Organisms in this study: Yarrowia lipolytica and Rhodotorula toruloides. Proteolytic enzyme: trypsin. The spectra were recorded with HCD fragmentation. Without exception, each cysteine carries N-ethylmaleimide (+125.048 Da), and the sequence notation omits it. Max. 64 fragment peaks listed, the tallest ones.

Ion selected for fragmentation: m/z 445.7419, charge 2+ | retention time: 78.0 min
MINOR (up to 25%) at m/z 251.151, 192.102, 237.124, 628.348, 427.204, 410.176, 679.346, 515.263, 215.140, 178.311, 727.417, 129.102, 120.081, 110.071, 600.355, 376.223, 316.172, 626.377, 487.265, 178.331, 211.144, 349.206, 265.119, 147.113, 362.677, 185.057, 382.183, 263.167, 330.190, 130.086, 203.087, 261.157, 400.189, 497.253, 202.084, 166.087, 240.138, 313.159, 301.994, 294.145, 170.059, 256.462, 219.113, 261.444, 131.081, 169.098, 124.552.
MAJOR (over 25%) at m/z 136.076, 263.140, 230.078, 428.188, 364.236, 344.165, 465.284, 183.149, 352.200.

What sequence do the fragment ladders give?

The precursor at m/z 445.7419 with charge 2+ has a neutral mass of 889.469 Da.

y ions in order from the C-terminus, measured from water plus a proton (19.018):
y1 166.087: +147.069 = F
y2 263.140: +97.053 = P
y3 376.223: +113.083 = L/I
y? 727.417: +351.194 = residues left unassigned
Last y ion to MH+: 163.06 = Y

b series from the N-terminal end, starting value H+ (1.007):
b2 265.119: +264.112 = possibly T + Y (order not shown)
b4 515.263: +250.144 = possibly H + L/I (order not shown)
b5 628.348: +113.085 = L/I
From the last b ion to the whole peptide (MH+, less water): 244.12 = possibly F + P, or L/I + M (order not shown)

Given the precursor mass, the b ion at 265.119 and the y ion at 727.417 break bonds that are 101.05 apart: T

Result: YT<gap 250.144>LPF, incomplete where a mass is shown. I and L are not distinguished.

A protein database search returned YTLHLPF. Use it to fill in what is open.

LH weighs 250.143, for the gap of 250.144.
Whole peptide: calculated 889.470 Da, measured 889.469.

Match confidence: high
Fragment matches: 110.071 (immonium H); 120.081 (immonium F); 136.076 (immonium Y); 166.087 (y1+); 237.124 (a2+); 263.140 (y2+); 265.119 (b2+); 352.200 (TLH internal); 364.236 (LHL internal); 376.223 (y3+); 465.284 (TLHL internal); 487.265 (a4+); 497.253 (b4-H2O+); 515.263 (b4+); 600.355 (a5+); 628.348 (b5+); 727.417 (y6+)